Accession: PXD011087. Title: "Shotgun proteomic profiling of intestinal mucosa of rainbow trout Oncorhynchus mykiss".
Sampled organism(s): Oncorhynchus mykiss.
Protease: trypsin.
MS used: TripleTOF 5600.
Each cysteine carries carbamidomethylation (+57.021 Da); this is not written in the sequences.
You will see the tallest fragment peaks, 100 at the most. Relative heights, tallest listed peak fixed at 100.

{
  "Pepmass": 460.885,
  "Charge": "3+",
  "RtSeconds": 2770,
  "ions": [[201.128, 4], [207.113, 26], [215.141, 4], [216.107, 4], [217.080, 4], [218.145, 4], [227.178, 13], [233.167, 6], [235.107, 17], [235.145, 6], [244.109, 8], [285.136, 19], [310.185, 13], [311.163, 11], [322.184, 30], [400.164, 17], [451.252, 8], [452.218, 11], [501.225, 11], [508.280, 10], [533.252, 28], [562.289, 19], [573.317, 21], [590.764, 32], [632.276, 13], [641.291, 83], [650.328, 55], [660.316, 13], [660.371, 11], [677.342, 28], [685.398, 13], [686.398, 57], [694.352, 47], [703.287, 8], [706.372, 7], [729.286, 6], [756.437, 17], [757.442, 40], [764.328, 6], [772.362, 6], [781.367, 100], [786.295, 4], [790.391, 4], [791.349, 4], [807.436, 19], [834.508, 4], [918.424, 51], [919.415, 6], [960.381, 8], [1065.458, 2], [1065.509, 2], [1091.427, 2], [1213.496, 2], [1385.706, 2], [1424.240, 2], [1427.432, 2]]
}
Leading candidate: VTDFHMAQEFR
Posterior probability: 99%
Could also be: none in contention
Modifications: none; Theoretical neutral mass: 1379.6292 Da; Bond coverage: 7 of 10; Protein match: Phospholipase B-like (plbd1a, A0A8C7VEG1); Position in protein: 483-493; Protein's organism: Oncorhynchus mykiss; Residues the ladder does not order: A7-E9, F10-R11
Explained peaks: 322.184 = y2 | 650.328 = y5 | 781.367 = y6 | 918.424 = y7 | 1065.509 = y8 | 533.252 = y8++ | 590.764 = y9++ | 641.291 = y10++ | 764.328 = y6-NH3 | 632.276 = y10-H2O++ | 285.136 = int FH | 400.164 = int DFH